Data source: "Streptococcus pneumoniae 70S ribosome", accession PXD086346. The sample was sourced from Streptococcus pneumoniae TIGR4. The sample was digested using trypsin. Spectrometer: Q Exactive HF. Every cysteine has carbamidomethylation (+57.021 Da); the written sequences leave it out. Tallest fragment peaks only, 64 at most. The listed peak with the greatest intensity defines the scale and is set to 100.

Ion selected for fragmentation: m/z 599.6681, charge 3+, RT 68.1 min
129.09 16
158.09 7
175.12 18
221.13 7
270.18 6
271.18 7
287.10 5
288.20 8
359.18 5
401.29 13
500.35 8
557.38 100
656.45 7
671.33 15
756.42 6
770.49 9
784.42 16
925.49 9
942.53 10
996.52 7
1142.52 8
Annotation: 175.12 y1 +R | 288.20 y2 +L | 401.29 y3 +L | 500.35 y4 +V | 557.38 y5 +G | 656.45 y6 +V | 770.49 y7 +N | 942.53 y9 +GD | 671.33 b6 | 784.42 b7 +L | 158.09 y1-NH3 | 271.18 y2-NH3 | 925.49 y9-NH3 | 756.42 a7 | 270.18 int GVL | 287.10 int GDN
Best hit: KQLDEGLAGDNVGVLLR, firm, 99%
Elemental formula: C77H133N23O26 | Precursor error: +1.8 ppm | Share of listed intensity explained: 85% | Backbone bonds with an ion: 10 of 16 | Order taken from the database: K1-G6, G9-D10